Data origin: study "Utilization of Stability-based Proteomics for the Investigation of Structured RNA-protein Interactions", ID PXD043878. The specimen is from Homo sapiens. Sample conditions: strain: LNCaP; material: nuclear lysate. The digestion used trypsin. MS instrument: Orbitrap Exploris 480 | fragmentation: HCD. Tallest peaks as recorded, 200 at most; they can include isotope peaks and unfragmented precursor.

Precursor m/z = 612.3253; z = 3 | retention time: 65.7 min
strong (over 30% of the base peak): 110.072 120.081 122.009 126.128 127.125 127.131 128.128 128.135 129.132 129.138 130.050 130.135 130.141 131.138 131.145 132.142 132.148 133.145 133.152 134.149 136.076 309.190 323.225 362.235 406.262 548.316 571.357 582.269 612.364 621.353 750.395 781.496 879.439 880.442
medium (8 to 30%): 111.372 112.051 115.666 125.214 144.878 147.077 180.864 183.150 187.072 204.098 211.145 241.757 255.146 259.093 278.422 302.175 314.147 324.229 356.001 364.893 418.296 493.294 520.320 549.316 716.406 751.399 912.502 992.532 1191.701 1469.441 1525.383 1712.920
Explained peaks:
- b5, 879.439
- reporter ion, 129.132
- reporter ion, 128.128
- reporter ion, 132.142
- reporter ion, 129.138
- b4, 750.395
- reporter ion, 128.135
- reporter ion, 130.141
- reporter ion, 133.145
- reporter ion, 133.152
- reporter ion, 134.149
- reporter ion, 132.148
- reporter ion, 131.138
- b3, 621.353
- reporter ion, 127.131
- reporter ion, 127.125
- reporter ion, 130.135
- reporter ion, 131.145
- reporter ion, 126.128
- b5 13C, 880.442
- b1, 406.262
- y2, 204.098
- b2, 493.294
- y1, 147.077
- y2-NH3, 187.072
- b4 13C, 751.399
- y3-H2O, 314.147
Top candidate: (+304.21)-TSQEELLAEVVQGQ
Estimated confidence: very strong, 99%
PTMs: a TMTpro tag on the N-terminus
Elemental formula: C72[13C]7H132N18[15N]2O29
Theoretical neutral mass: 1833.9645 Da
Precursor mass error: -5.7 ppm
Intensity explained: 51%
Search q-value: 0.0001
Precursor neutral mass: 1833.954 Da
Cleavage: one end was not made by the enzyme
Order not fixed by the main ion series: L6-Q12